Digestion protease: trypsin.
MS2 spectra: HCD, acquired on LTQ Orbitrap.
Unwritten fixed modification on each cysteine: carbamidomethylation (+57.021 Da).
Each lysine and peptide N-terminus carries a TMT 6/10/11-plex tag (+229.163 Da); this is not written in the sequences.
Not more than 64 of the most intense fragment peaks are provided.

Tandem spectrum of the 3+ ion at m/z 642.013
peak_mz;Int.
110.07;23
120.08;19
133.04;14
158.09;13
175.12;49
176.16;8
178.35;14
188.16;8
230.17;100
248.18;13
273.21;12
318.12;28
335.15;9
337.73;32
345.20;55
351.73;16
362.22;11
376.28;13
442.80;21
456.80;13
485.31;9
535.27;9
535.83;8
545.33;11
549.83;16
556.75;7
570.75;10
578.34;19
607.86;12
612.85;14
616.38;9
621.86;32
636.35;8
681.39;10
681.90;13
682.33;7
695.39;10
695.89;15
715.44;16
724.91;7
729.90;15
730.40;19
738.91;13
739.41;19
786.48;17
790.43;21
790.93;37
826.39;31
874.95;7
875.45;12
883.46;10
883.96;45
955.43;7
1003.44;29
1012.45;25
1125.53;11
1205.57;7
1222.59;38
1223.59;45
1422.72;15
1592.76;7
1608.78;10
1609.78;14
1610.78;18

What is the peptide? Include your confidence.
DKPLGEGSFSICR (0.99)

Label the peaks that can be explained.
175.12 → y1 +R
335.15 → y2 +C
535.27 → y4 +SI
682.33 → y5 +F
826.39 → y7 +GS
955.43 → y8 +E
1012.45 → y9 +G
1125.53 → y10 +L
1222.59 → y11 +P
790.43 → y12++ +K
345.20 → b1 +D
351.73 → b2++ +K
456.80 → b4++ +PL
485.31 → b5++ +G
549.83 → b6++ +E
578.34 → b7++ +G
621.86 → b8++ +S
695.39 → b9++ +F
738.91 → b10++ +S
158.09 → y1-NH3
318.12 → y2-NH3
1205.57 → y11-NH3
612.85 → b8-H2O++
729.90 → b10-H2O++
636.35 → precursor-NH3+++
120.08 → immonium F
133.04 → immonium C(cam)
230.17 → tag ion
695.89 → b9++ 13C
730.40 → b10-H2O++ 13C
739.41 → b10++ 13C
790.93 → y12++ 13C
1223.59 → y11 13C

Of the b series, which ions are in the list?
b1, b2, b4, b5, b6, b7, b8, b9 and b10.